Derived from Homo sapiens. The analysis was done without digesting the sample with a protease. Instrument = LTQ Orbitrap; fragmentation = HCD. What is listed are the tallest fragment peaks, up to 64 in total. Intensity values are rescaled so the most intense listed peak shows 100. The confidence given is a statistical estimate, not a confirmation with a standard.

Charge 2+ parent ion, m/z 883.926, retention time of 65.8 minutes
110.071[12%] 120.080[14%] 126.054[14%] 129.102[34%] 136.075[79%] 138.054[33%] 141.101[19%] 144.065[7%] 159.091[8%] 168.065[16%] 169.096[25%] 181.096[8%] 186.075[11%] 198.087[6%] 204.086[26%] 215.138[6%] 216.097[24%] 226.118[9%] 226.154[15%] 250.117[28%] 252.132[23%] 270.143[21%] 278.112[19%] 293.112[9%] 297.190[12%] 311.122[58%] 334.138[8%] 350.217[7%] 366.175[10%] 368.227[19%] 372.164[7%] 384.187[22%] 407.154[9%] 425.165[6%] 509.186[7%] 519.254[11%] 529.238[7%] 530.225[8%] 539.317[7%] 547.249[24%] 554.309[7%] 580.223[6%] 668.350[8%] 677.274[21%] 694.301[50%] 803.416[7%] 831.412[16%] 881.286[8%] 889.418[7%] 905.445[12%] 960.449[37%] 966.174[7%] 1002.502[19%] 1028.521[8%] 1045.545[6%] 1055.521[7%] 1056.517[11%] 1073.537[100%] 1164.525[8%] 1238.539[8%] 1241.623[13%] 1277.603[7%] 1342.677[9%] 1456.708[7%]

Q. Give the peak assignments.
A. imm(Y) = 136.08 | a2 = 141.10 | imm(W) = 159.09 | b2 = 169.10 | internal-TN-H2O = 198.09 | internal-TN = 216.10 | internal-PK = 226.15 | internal-NY-CO = 250.12 | internal-PAT-H2O = 252.13 | internal-PAT = 270.14 | internal-NY = 278.11 | y2-H2O = 293.11 | b3 = 297.19 | y2 = 311.12 | b4-H2O = 350.22 | b4 = 368.23 | internal-AWN = 372.16 | internal-PATN = 384.19 | y3-H2O = 407.15 | y3 = 425.17 | y4-NH3 = 509.19 | internal-PATNY = 547.25 | b5 = 554.31 | y5-NH3 = 580.22 | b6 = 668.35 | y6-NH3 = 677.27 | y6 = 694.30 | a7 = 803.42 | b7 = 831.41 | b8 = 960.45 | a9 = 1045.55 | b9-H2O = 1055.52 | b9-NH3 = 1056.52 | b9 = 1073.54 | b11 = 1241.62 | b12 = 1342.68 | b13 = 1456.71

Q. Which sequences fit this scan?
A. APKAWNYELPATNYE (99%)

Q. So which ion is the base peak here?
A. m/z 1073.537 = b9; the first 9 residues (APKAWNYEL), charge 1+.

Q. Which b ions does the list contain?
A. b2, b3, b4, b5, b6, b7, b8, b9, b11, b12 and b13.